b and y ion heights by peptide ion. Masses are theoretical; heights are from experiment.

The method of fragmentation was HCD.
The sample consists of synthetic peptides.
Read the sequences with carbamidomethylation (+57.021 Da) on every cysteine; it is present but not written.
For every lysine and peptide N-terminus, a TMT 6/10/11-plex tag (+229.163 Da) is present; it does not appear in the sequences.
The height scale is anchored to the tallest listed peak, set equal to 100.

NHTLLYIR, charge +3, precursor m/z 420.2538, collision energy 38
175.119 -> 56 [y1]
241.140 -> 60 [b2++]
288.203 -> 17 [y2]
291.664 -> 31 [b3++]
344.213 -> 100 [b1]
348.206 -> 5 [b4++]
451.266 -> 60 [y3]
481.272 -> 52 [b2]
564.350 -> 77 [y4]
582.320 -> 8 [b3]
677.434 -> 31 [y5]
695.404 -> 2 [b4]
778.482 -> 7 [y6]

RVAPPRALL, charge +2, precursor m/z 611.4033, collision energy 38
132.102 -> 11 [y1]
245.186 -> 15 [y2]
327.218 -> 8 [b4++]
369.237 -> 9 [y7++]
375.745 -> 6 [b5++]
386.271 -> 65 [b1]
453.795 -> 100 [b6++]
485.340 -> 6 [b2]
489.314 -> 25 [b7++]
545.856 -> 42 [b8++]
556.377 -> 20 [b3]
666.430 -> 35 [y6]
737.467 -> 34 [y7]
836.535 -> 92 [y8]

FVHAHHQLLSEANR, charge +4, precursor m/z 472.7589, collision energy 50
175.119 -> 49 [y1]
289.162 -> 8 [y2]
307.187 -> 21 [b3++]
320.178 -> 1 [b6+++]
342.705 -> 5 [b4++]
345.182 -> 1 [y6++]
360.199 -> 40 [y3]
362.865 -> 2 [b7+++]
377.239 -> 100 [b1]
411.235 -> 15 [b5++]
476.307 -> 95 [b2]
479.764 -> 6 [b6++]
489.242 -> 13 [y4]
543.793 -> 5 [b7++]
576.274 -> 42 [y5]
613.366 -> 80 [b3]
684.403 -> 67 [b4]
689.358 -> 9 [y6]
802.442 -> 2 [y7]
821.462 -> 22 [b5]